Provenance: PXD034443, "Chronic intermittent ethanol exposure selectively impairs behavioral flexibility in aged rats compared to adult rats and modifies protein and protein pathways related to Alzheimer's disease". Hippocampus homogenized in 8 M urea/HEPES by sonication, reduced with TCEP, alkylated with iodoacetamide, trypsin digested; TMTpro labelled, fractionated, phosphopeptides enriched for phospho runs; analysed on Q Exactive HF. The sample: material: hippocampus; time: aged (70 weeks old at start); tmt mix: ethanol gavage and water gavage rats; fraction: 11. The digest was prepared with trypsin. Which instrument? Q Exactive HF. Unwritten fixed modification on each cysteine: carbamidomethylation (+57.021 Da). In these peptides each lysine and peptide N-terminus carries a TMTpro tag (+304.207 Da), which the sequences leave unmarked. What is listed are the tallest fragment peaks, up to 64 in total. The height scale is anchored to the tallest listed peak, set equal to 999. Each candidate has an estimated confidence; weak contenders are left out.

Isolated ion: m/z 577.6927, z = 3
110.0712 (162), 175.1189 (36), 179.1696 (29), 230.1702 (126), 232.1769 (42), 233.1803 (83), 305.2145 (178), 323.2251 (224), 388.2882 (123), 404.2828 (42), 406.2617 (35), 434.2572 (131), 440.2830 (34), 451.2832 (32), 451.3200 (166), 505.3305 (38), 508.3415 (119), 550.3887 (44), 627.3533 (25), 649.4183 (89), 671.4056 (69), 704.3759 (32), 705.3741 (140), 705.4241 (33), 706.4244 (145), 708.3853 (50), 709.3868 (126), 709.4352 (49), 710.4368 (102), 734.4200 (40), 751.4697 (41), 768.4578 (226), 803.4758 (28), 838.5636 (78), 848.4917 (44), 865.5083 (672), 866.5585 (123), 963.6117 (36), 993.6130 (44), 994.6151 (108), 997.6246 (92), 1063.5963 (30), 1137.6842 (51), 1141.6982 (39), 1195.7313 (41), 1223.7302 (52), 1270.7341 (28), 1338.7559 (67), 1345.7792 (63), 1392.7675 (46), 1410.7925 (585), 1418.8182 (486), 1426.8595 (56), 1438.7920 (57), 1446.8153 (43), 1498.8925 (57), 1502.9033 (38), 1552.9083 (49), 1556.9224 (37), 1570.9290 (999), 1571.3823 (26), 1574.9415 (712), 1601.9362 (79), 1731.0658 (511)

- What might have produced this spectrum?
  EKPPYGK (almost certain)

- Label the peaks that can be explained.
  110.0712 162 n/a
175.1189 36 n/a
179.1696 29 n/a
230.1702 126 n/a
232.1769 42 n/a
233.1803 83 n/a
305.2145 178 intact tag
323.2251 224 n/a
388.2882 123 n/a
404.2828 42 n/a
406.2617 35 a1
434.2572 131 b1
440.2830 34 n/a
451.2832 32 n/a
451.3200 166 y1
505.3305 38 n/a
508.3415 119 y2
550.3887 44 n/a
627.3533 25 n/a
649.4183 89 n/a
671.4056 69 y3
704.3759 32 n/a
705.3741 140 n/a
705.4241 33 n/a
706.4244 145 n/a
708.3853 50 n/a
709.3868 126 n/a
709.4352 49 n/a
710.4368 102 n/a
734.4200 40 n/a
751.4697 41 n/a
768.4578 226 y4
803.4758 28 n/a
838.5636 78 a2
848.4917 44 y5-NH3
865.5083 672 y5
866.5585 123 b2
963.6117 36 b3
993.6130 44 n/a
994.6151 108 n/a
997.6246 92 n/a
1063.5963 30 n/a
1137.6842 51 n/a
1141.6982 39 n/a
1195.7313 41 a5
1223.7302 52 b5
1270.7341 28 n/a
1338.7559 67 n/a
1345.7792 63 n/a
1392.7675 46 n/a
1410.7925 585 n/a
1418.8182 486 n/a
1426.8595 56 n/a
1438.7920 57 n/a
1446.8153 43 n/a
1498.8925 57 n/a
1502.9033 38 n/a
1552.9083 49 n/a
1556.9224 37 n/a
1570.9290 999 n/a
1571.3823 26 n/a
1574.9415 712 n/a
1601.9362 79 n/a
1731.0658 511 p

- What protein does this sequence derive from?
  Solute carrier family 24 member 4 (Slc24a4, A0A0G2K3S9), residues 296 to 302.

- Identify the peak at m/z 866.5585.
  The peak at m/z 866.5585 is the ion b2, which here means the first 2 residues (EK), charge 1+.

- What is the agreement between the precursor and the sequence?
  Calc. m/z 577.6922, error +0.8 ppm.